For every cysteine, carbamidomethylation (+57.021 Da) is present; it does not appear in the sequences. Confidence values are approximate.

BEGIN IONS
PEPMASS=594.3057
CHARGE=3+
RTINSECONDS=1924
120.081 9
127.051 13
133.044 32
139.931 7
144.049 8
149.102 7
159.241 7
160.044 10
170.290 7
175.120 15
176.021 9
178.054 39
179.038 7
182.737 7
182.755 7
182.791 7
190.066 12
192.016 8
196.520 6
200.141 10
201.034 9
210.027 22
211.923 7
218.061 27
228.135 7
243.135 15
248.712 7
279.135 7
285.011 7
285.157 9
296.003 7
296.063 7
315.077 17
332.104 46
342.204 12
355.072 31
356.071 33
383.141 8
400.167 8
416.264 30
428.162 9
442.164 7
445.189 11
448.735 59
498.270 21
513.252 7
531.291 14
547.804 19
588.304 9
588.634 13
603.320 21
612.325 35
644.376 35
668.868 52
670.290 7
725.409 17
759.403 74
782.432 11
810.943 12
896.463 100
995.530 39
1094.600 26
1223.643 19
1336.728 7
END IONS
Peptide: CGNLLEVVHDLDQLR
Certainty: near certain, 99%
PTMs: only the fixed ones
Precursor mass error: +0.8 ppm
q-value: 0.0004
Protein's organism: Kuenenia stuttgartiensis
Observed mass: 1779.895 Da
Order not fixed by the main ion series: Q13-L14
Ion assignments:
| m/z | ion |
|---|---|
| 133.044 | a1+ |
| 175.120 | y1+ |
| 190.066 | a2+ |
| 200.141 | int NL-CO |
| 218.061 | b2+ |
| 228.135 | int NL |
| 243.135 | int LE |
| 285.157 | int GNL |
| 315.077 | b3-NH3+ |
| 332.104 | b3+ |
| 342.204 | int LEV |
| 416.264 | y3+ |
| 428.162 | b4-NH3+ |
| 445.189 | b4+ |
| 448.735 | y7++ |
| 498.270 | y8++ |
| 531.291 | y4+ |
| 547.804 | y9++ |
| 588.304 | parent-H2O+++ |
| 588.634 | parent-NH3+++ |
| 603.320 | y10-H2O++ |
| 612.325 | y10++ |
| 644.376 | y5+ |
| 668.868 | y11++ |
| 670.290 | b6-NH3+ |
| 725.409 | y12++ |
| 759.403 | y6+ |
| 782.432 | y13++ |
| 810.943 | y14++ |
| 896.463 | y7+ |
| 995.530 | y8+ |
| 1094.600 | y9+ |
| 1223.643 | y10+ |
| 1336.728 | y11+ |

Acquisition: Sample organism: Candidatus Kuenenia stuttgartensis. The sample: run type: fraction series; strain: CSTR1; material: cell extract; extract: size exclusion fraction F18 (0.5 mL); fraction: F18. Proteolysis: trypsin. Instrument = Orbitrap Fusion; fragmentation = HCD.